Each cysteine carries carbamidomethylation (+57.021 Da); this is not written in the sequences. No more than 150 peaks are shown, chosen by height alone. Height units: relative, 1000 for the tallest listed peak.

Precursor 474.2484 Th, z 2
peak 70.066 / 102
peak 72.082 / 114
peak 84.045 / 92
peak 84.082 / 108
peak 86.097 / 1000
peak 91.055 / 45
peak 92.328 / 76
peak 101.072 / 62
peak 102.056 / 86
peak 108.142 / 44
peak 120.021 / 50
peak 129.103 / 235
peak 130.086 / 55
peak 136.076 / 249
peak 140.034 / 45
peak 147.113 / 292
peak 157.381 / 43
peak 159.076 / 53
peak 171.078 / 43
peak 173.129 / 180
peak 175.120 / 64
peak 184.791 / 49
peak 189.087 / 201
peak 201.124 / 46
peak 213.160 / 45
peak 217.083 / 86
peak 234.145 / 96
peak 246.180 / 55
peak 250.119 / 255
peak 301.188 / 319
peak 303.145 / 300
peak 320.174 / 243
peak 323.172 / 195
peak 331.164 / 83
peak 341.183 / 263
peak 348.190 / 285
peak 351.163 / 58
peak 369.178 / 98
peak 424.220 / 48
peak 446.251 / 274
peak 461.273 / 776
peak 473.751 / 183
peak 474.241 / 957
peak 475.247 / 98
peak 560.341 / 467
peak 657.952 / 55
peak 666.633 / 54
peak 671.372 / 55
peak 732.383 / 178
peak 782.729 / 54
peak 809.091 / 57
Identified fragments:
  147.113 y1
  246.180 y2
  461.273 y4
  560.341 y5
  732.383 y7
  129.103 y1-H2O
  130.086 y1-NH3
  474.241 p++
  72.082 imm. V
  84.045 imm. Q-NH3
  84.082 imm. K-NH3
  101.072 imm. Q
Proposed sequence: TNGDVQSVK
Confidence: 0.90
Calculated mass: 946.4720 Da
Precursor mass error: +10.8 ppm
Explained intensity: 38%
Bond coverage: 5 of 8
Protein's organism: Mus musculus
Measured neutral mass: 946.482 Da
Residues the ladder does not order: T1-N2, G3-D4, Q6-S7

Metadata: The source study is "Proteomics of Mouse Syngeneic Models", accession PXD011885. Material from Mus musculus was analysed. The sample: strain: EL4; tumor type: T cell lymphoma; extract: membrane-enriched fraction. The digest was prepared with trypsin. Acquisition: HCD on Q Exactive.